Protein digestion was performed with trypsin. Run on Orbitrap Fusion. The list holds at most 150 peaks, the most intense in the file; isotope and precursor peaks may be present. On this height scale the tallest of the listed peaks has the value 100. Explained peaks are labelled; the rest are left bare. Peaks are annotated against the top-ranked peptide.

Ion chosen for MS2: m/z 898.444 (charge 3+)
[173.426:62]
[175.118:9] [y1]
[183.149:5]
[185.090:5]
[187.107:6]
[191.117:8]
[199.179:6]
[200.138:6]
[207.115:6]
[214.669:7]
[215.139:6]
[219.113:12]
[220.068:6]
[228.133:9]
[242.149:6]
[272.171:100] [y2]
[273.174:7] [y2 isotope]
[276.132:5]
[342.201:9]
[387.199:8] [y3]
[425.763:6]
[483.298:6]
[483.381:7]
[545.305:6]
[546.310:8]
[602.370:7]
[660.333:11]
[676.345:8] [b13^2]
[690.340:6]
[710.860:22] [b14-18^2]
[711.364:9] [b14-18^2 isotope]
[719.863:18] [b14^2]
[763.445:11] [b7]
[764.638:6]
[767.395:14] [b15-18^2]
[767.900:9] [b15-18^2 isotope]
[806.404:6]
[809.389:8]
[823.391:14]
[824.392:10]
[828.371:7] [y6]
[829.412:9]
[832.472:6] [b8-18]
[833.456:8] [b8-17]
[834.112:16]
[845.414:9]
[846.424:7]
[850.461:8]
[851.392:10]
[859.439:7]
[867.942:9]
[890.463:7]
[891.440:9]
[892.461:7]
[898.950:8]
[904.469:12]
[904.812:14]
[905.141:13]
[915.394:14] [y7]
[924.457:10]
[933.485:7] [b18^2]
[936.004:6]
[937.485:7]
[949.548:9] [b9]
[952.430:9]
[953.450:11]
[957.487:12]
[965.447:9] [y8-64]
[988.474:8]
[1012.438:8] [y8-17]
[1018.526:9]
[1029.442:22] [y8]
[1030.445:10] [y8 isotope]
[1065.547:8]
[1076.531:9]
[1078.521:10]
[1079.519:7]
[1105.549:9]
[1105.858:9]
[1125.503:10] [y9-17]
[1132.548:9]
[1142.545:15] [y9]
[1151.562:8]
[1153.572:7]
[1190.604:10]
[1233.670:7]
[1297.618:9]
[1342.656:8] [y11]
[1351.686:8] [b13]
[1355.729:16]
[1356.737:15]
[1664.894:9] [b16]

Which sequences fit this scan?
1) IRPGEPLSVDSAESLLNSM(ox)FFDPR (high)

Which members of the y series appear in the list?
y1, y2, y3, y6, y7, y8, y9 and y11.

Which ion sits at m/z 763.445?
For m/z 763.445, the assignment is b7: the first 7 residues (IRPGEPL), charge 1+.